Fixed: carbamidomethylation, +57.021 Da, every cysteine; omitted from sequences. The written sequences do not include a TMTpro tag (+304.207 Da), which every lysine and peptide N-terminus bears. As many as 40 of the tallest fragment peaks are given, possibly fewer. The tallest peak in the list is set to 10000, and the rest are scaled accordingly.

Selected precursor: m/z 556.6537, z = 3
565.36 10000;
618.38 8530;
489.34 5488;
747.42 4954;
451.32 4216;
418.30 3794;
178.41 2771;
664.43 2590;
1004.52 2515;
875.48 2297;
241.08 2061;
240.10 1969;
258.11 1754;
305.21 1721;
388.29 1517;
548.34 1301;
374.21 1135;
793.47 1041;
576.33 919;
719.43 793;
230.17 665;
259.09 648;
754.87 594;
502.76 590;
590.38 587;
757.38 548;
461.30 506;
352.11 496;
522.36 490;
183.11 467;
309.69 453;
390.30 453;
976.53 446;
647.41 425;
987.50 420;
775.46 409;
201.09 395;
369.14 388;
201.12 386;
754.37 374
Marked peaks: y1 +K = 451.32; y2 +N = 565.36; y3 +V = 664.43; y4 +E = 793.47; b1 +L = 418.30; b2 +A = 489.34; b3 +E = 618.38; b4 +E = 747.42; b5 +Q = 875.48; b6 +E = 1004.52; y2-17 = 548.34; y3-17 = 647.41; y4-18 = 775.46; b6-17 = 987.50; a1 = 390.30; a3 = 590.38; a4 = 719.43; a6 = 976.53; internal AE = 201.09; internal EQ-18 = 240.10; internal EE-18 = 241.08; internal EQ = 258.11; internal EE = 259.09; cleaved tag = 305.21
Proposed peptide: LAEEQEVNK
Estimated confidence: 0.99
Error: +0.3 ppm; Share of listed intensity explained: 83%; Bond coverage: 8 of 8; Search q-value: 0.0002; Precursor neutral mass: 1666.939 Da; Order not fixed by the main ion series: none

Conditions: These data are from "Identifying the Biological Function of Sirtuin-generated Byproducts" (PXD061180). The sample comes from Homo sapiens. Cleavage enzyme: trypsin. The measurements used Orbitrap Fusion Lumos as the mass spectrometer and HCD for fragmentation.